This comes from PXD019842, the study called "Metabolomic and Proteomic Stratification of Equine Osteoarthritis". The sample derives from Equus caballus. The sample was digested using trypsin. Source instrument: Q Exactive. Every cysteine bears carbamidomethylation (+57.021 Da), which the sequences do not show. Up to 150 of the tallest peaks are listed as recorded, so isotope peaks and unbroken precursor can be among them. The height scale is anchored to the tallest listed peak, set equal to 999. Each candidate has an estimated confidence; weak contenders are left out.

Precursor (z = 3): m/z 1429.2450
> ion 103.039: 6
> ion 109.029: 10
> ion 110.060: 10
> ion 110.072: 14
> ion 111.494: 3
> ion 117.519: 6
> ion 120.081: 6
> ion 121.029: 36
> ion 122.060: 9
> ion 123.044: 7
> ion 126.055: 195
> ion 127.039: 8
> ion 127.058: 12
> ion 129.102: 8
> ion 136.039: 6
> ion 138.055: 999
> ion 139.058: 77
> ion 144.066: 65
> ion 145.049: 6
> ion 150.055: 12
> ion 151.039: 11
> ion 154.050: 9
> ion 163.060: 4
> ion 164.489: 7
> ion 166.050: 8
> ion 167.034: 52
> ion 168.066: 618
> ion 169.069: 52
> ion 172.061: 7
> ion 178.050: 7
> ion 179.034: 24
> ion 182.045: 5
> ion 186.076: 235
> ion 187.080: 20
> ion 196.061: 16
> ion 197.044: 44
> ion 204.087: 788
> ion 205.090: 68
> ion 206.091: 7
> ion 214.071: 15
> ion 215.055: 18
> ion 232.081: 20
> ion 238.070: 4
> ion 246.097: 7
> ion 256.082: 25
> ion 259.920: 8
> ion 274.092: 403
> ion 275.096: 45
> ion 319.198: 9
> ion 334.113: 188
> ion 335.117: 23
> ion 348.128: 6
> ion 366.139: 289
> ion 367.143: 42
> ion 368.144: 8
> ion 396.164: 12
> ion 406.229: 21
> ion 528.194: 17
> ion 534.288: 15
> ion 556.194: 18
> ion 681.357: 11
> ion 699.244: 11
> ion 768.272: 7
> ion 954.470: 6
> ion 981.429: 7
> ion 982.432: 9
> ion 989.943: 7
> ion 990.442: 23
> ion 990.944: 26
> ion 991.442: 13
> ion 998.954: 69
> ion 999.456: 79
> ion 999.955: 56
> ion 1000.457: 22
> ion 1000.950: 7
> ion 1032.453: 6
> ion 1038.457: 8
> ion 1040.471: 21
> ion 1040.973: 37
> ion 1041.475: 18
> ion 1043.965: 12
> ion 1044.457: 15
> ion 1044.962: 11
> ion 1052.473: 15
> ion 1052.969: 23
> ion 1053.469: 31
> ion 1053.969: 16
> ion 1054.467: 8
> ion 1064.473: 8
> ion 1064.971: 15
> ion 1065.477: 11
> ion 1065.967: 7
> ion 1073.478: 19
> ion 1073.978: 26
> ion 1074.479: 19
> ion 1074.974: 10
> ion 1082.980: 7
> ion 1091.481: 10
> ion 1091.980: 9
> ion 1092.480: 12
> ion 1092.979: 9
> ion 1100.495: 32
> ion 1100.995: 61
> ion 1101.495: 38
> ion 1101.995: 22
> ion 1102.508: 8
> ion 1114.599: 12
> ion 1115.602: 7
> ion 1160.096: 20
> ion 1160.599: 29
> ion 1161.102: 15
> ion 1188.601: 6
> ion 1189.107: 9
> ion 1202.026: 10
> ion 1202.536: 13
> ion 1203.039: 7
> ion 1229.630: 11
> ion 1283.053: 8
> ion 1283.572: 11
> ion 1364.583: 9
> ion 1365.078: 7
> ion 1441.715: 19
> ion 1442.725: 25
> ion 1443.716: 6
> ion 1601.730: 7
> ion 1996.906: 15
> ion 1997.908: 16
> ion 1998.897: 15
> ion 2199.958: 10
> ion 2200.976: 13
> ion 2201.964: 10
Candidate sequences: {"NGSHCPDKFCLFQSATK, glycosylated (about 2288 Da of glycan, composition uncertain), taking the precursor as the M+1 isotope peak": "very likely"}
Fragment assignments:
ion	m/z
y4	406.229
y5	534.288
y6	681.357
y10	1229.630
y12	1441.715
b4	396.164
b5	556.194
y1-H2O	129.102
oxonium HexNAc fragment	138.055
oxonium HexNAc fragment	144.066
oxonium HexNAc-2H2O	168.066
oxonium HexNAc-H2O	186.076
oxonium HexNAc	204.087
oxonium NeuAc-H2O	274.092
oxonium HexHexNAc	366.139
oxonium Hex2HexNAc	528.194
Y0++	998.954
Y1++	1100.495
Y2++	1202.026
Y0	1996.906
immonium H	110.072
oxonium HexNAc fragment isotope	139.058
oxonium HexNAc-2H2O isotope	169.069
oxonium HexNAc-H2O isotope	187.080
oxonium HexNAc isotope	205.090
oxonium HexNAc 2nd isotope	206.091
oxonium NeuAc-H2O isotope	275.096
oxonium HexHexNAc isotope	367.143
oxonium HexHexNAc 2nd isotope	368.144
Y0++ isotope	999.456
Y0++ 2nd isotope	999.955
Y0++ 3rd isotope	1000.457
Y1++ isotope	1100.995
Y1++ 2nd isotope	1101.495
Y1++ 3rd isotope	1101.995
Y2++ isotope	1202.536
Y2++ 2nd isotope	1203.039
y12 isotope	1442.725
y12 2nd isotope	1443.716
Y0 isotope	1997.908
Y0 2nd isotope	1998.897